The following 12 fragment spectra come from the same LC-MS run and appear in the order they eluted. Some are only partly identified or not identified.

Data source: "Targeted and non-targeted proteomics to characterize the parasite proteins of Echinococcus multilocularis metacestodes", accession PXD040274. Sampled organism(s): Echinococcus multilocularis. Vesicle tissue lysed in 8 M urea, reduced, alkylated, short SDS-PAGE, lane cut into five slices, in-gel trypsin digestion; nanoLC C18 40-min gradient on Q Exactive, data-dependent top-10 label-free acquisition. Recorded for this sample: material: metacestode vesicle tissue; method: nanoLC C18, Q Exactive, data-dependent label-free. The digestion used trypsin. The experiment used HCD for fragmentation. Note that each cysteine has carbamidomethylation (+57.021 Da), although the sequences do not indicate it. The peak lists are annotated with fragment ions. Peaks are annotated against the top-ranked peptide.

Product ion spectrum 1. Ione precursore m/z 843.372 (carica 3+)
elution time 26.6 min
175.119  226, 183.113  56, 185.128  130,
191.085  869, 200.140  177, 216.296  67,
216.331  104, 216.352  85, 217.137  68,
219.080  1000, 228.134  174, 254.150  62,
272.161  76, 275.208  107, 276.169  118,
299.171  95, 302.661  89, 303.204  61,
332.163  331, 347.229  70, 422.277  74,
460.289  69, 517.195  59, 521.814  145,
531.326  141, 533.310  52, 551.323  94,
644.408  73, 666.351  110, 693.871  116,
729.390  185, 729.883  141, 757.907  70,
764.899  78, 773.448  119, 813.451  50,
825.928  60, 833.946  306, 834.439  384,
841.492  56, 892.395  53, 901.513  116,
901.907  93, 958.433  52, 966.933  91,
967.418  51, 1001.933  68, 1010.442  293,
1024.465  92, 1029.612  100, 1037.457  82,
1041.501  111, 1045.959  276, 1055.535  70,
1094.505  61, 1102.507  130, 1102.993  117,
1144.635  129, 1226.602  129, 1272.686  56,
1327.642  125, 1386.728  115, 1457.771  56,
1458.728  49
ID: no confident match
Measured neutral mass: 2527.094 Da
Seems to contain ions of: NLANQDKQEIAALTR/2 at m/z 842.95, with y1 175.119, b2 228.134, y2 276.169, b3 299.171, y4 460.289, y5 531.326, y6 644.408, y7 773.448, y8 901.513, b9 1041.501, y10 1144.635, y11 1272.686, y12 1386.728, y13 1457.771

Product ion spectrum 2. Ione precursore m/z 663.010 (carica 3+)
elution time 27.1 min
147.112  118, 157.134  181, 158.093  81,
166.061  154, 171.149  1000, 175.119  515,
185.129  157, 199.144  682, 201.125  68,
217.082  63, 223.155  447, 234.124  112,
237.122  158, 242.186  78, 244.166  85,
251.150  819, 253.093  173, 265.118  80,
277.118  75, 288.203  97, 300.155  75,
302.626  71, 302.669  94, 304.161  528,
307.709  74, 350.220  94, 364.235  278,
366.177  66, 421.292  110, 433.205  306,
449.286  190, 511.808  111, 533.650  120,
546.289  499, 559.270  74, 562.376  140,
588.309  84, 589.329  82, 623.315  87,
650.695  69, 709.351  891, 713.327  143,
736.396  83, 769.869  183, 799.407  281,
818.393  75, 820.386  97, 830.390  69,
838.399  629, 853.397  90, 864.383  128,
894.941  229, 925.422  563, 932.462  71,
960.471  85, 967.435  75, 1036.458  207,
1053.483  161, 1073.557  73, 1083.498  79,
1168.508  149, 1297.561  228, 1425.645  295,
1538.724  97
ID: not identified
Measured neutral mass: 1986.008 Da

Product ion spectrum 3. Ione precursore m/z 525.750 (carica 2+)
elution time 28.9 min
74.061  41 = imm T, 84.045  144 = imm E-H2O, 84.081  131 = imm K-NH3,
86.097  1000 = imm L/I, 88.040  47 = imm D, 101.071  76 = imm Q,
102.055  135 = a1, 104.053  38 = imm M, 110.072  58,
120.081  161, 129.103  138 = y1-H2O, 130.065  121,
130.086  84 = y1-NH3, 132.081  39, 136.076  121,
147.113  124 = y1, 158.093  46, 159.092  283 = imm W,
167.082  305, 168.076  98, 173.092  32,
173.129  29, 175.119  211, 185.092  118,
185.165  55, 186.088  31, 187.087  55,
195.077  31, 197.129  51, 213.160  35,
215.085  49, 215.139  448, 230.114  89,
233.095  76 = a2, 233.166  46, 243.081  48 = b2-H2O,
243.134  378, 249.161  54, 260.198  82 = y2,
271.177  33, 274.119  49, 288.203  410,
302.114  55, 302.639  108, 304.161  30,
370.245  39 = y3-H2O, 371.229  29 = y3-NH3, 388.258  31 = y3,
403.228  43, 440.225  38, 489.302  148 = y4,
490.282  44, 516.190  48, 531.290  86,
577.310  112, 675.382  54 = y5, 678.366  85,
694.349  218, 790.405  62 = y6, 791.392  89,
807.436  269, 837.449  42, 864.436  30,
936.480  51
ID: EMDWTQIK
Estimated confidence: secure, 98%
Protein's organism: Echinococcus multilocularis; Measured neutral mass: 1049.485 Da

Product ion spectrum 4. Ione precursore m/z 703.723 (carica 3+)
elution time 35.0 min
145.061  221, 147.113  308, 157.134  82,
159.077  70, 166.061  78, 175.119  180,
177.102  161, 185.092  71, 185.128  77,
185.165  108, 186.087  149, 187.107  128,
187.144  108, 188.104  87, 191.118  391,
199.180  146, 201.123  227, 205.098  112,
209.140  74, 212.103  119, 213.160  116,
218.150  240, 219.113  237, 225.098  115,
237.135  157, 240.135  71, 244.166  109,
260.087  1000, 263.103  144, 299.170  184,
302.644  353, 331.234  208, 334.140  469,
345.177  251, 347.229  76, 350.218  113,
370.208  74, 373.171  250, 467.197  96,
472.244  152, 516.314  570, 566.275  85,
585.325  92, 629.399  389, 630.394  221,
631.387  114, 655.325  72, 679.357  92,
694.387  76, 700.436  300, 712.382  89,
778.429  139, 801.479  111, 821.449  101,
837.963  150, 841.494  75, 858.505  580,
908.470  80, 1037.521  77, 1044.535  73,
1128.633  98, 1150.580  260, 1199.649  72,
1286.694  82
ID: unidentified
Measured neutral mass: 2108.147 Da
Seems to contain ions of: SGDIVLVHSAGGGVGTAIGQLAK/3 at m/z 703.06, with b2 145.061, y1 147.113, y2 218.150, b3 260.087, y3 331.234, b4 373.171, y5 516.314, b6 585.325, y6 629.399, y7 700.436, y8 801.479, b8 821.449, y9 858.505, y13 1128.633, b13 1150.580

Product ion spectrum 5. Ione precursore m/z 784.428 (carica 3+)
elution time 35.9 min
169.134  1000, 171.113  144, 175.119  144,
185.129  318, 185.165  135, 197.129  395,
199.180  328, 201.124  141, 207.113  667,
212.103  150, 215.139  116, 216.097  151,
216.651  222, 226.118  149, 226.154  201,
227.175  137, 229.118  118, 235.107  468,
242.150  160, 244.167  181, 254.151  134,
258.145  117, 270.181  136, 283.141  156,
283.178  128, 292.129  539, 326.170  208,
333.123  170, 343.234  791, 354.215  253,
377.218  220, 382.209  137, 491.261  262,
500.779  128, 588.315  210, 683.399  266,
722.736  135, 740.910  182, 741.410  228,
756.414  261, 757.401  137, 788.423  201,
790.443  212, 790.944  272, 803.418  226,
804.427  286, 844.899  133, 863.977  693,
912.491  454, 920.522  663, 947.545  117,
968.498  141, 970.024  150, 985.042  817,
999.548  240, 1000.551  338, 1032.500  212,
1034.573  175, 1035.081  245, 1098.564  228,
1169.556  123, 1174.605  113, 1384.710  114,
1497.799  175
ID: no reliable match
Measured neutral mass: 2350.262 Da

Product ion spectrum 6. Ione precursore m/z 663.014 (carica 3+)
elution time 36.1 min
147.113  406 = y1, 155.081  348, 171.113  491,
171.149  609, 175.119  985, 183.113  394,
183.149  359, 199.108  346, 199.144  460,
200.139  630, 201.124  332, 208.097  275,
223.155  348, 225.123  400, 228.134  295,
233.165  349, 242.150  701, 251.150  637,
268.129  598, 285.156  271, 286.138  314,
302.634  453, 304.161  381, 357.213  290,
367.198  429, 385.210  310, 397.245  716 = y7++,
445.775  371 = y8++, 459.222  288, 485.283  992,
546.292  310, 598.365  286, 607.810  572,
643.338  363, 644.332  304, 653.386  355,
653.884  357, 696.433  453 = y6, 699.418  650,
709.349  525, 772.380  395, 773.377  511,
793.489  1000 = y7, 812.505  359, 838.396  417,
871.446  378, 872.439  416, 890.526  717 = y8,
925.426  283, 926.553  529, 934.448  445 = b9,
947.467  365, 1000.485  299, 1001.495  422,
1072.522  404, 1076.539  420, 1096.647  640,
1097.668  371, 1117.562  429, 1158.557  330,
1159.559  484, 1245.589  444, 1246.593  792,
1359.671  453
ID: SNAKPSMFAYPPPLPIEK
Estimated confidence: uncertain, 45%
Measured neutral mass: 1986.020 Da
Looks chimeric with: QVGLNLTIPGGVR/2 at m/z 662.39, with y1 175.119, b2 228.134, b3 285.156, y5 485.283, y6 598.365, y7 699.418, y8 812.505, y11 1096.647

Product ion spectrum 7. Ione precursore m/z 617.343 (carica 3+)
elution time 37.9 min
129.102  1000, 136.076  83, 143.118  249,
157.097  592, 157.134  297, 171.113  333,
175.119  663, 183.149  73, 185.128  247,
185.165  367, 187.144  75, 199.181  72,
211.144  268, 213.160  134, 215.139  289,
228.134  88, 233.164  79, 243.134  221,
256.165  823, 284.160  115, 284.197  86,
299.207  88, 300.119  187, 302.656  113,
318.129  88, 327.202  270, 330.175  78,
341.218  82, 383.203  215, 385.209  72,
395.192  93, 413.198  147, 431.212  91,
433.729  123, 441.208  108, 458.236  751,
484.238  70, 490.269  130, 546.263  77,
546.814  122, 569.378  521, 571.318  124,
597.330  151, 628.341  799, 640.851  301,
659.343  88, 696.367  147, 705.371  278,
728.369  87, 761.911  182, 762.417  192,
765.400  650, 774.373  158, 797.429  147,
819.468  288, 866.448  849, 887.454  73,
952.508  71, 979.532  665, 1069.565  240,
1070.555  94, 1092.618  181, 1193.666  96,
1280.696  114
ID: unknown
Measured neutral mass: 1849.007 Da

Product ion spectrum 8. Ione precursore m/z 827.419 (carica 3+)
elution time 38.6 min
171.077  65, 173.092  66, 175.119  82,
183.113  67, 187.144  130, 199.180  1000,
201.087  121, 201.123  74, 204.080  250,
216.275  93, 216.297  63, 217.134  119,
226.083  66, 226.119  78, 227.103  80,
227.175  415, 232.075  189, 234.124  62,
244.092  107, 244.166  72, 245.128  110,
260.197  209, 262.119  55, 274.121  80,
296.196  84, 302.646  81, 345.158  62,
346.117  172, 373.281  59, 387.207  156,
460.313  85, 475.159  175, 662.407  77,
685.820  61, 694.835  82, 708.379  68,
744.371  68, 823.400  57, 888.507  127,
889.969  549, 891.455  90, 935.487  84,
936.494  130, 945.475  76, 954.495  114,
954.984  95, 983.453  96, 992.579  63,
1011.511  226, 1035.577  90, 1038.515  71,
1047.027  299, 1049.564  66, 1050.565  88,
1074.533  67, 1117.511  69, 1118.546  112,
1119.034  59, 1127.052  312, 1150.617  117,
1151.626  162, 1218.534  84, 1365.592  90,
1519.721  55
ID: unidentified
Measured neutral mass: 2479.235 Da

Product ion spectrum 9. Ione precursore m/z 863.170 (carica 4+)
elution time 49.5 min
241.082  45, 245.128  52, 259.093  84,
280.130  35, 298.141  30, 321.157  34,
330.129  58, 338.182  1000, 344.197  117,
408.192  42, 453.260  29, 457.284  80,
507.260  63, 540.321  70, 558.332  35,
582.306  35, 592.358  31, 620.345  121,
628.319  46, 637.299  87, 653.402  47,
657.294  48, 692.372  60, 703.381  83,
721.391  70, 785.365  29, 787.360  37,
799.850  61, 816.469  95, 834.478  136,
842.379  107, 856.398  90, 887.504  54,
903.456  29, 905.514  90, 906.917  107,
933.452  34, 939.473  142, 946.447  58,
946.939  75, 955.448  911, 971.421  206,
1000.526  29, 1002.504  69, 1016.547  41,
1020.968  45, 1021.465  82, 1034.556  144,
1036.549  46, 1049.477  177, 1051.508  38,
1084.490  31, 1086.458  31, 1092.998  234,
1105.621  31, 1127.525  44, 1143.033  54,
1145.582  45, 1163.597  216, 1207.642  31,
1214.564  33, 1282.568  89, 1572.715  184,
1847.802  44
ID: unassigned
Measured neutral mass: 3448.651 Da

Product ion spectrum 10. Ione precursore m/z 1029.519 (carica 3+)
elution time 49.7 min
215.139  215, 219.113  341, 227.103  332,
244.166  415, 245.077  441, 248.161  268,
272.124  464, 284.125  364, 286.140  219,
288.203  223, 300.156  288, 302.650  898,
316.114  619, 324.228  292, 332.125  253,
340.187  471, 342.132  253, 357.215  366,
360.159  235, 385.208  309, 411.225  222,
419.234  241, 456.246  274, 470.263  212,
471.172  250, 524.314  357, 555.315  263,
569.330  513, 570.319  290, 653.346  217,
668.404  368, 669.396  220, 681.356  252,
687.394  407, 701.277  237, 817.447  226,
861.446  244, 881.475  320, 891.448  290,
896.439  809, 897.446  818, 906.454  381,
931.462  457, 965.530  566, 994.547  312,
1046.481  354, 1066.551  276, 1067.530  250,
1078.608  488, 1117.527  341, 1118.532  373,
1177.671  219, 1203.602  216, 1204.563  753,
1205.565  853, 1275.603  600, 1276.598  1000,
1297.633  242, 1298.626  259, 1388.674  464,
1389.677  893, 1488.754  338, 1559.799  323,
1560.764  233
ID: no peptide assigned
Measured neutral mass: 3085.535 Da

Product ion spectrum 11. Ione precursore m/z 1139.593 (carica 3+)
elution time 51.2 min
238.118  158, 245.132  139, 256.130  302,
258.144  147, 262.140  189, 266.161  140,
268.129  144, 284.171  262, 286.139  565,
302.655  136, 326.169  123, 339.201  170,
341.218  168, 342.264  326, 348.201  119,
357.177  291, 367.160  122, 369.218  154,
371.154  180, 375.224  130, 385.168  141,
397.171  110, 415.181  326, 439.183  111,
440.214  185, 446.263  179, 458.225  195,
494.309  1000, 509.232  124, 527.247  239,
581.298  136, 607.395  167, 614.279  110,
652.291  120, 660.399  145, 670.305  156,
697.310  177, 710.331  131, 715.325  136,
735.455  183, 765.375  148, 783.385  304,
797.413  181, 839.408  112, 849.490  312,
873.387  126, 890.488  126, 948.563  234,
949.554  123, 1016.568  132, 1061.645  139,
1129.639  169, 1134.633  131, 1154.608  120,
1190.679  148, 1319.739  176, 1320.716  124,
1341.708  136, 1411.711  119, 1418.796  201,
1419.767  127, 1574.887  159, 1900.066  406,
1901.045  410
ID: unassigned
Measured neutral mass: 3415.757 Da

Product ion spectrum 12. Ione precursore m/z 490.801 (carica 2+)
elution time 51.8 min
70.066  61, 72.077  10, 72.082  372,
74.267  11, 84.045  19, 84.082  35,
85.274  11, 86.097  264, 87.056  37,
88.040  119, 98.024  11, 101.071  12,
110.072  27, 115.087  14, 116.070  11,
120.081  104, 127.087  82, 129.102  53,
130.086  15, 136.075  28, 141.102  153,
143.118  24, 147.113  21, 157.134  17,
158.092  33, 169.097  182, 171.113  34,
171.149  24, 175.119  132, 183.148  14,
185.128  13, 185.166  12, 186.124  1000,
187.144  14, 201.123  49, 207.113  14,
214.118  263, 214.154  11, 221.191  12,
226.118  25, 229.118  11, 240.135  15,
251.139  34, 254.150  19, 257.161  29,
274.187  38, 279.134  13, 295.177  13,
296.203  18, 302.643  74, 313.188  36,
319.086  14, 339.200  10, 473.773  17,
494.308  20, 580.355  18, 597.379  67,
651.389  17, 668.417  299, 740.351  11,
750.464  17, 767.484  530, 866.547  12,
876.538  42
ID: not identified
Measured neutral mass: 979.587 Da